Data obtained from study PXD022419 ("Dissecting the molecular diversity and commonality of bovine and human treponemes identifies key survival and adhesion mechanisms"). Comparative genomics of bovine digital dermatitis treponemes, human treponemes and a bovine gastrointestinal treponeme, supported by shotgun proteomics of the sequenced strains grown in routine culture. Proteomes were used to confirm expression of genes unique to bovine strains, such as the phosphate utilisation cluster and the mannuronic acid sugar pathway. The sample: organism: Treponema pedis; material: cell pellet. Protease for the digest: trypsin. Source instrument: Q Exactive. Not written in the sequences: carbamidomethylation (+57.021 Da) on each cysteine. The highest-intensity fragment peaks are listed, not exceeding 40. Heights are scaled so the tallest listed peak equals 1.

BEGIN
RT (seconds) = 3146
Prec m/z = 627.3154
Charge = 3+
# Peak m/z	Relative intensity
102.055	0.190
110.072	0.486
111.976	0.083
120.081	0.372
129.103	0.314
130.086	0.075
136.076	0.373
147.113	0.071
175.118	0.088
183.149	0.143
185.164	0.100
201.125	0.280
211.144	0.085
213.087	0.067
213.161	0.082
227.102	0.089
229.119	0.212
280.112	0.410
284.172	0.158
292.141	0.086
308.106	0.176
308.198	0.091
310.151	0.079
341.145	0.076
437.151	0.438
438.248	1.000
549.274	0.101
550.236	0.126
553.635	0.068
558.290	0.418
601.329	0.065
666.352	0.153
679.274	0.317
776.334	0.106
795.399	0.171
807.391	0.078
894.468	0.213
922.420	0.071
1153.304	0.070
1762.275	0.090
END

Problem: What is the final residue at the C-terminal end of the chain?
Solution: K, that is, lysine.

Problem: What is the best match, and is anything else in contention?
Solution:
1) CFELEPPLVEVEPGHK, 0.99

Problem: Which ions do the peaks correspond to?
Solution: 102.055 (Imm-E), 110.072 (Imm-H), 120.081 (Imm-F), 129.103 (y1-H2O), 130.086 (y1-NH3), 147.113 (y1), 183.149 (internal PL-CO), 185.164 (internal LV-CO), 201.125 (internal VE-CO), 211.144 (internal PL), 213.161 (internal LV), 227.102 (internal EP), 229.119 (internal VE), 280.112 (a2), 284.172 (y2), 292.141 (internal PGH), 308.106 (b2), 308.198 (internal PPL), 437.151 (b3), 438.248 (y4), 549.274 (y5-H2O), 550.236 (b4), 601.329 (y11^2+), 666.352 (y6), 679.274 (b5), 776.334 (b6), 795.399 (y7), 894.468 (y8)

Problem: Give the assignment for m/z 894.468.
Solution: The m/z 894.468 peak is y8, meaning the last 8 residues (VEVEPGHK), charge 1+.

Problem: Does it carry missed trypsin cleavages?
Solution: Zero.

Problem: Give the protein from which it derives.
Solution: Oligopeptide/dipeptide ABC transporter ATP-binding protein (TPE_2511, S6A1Y3, Treponema pedis), residues 302 to 317.